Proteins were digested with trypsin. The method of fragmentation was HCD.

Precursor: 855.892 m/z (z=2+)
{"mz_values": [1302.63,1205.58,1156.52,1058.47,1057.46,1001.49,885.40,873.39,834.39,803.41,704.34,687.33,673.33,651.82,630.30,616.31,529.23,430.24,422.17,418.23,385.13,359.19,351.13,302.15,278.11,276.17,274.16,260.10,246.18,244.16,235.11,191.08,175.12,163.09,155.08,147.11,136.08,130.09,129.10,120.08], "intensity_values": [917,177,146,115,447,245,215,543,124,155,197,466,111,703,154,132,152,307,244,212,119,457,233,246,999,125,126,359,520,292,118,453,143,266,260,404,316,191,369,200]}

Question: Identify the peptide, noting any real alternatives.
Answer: (carb)-FSMPGFKGEGPDGDVK - confident, 99%

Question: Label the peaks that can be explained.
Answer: 147.11 = y1, 246.18 = y2, 418.23 = y4, 630.30 = y6, 687.33 = y7, 873.39 = y9, 1001.49 = y10, 1205.58 = y12, 1302.63 = y13, 651.82 = y13²⁺, 191.08 = b1, 278.11 = b2, 129.10 = y1-H2O, 130.09 = y1-NH3, 260.10 = b2-H2O, 163.09 = a1, 155.08 = int PG, 276.17 = int FK, 302.15 = int PGF, 385.13 = int PDGD, 430.24 = int PGFK, 616.31 = int PGFKGE, 120.08 = Imm-F

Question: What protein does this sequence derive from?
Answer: Neuroblast differentiation-associated protein AHNAK (AHNAK, Q09666), residues 2646 to 2661.

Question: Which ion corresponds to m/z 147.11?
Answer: The ion y1 accounts for m/z 147.11: the last residue (K), charge 1+.

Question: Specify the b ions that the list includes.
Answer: b1 and b2.